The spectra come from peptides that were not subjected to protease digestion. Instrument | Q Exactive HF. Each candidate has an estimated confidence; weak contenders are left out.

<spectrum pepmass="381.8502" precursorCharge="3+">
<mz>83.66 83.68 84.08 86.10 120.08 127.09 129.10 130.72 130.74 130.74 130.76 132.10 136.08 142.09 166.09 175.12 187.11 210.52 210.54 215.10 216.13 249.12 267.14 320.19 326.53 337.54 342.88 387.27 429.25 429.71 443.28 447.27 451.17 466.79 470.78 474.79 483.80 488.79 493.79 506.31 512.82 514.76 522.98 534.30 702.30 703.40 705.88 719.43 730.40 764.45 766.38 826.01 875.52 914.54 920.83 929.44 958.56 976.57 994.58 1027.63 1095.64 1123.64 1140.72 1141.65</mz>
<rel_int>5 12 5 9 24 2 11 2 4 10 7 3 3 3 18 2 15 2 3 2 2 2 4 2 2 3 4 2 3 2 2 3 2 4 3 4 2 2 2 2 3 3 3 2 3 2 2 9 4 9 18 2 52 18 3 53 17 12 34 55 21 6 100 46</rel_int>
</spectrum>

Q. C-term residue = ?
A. Tyrosine, i.e. Y.

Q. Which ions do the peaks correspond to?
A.
mz,ion
702.30,y5+
429.71,y6++
929.44,y7+
514.76,y8++
215.10,b2+
187.11,a2+
120.08,immonium F
136.08,immonium Y

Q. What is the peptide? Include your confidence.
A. DVARFCNRY (very likely)

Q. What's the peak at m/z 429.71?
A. The peak at m/z 429.71 belongs to y6++, i.e. the last 6 residues (RFCNRY), charge 2+.

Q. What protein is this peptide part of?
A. U5 small nuclear ribonucleoprotein 200 kDa helicase (SNRNP200, O75643), residues 2006 to 2014.

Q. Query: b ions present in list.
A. b2.

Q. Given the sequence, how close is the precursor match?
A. Since the calculated m/z is 381.8503, the error works out to -0.3 ppm.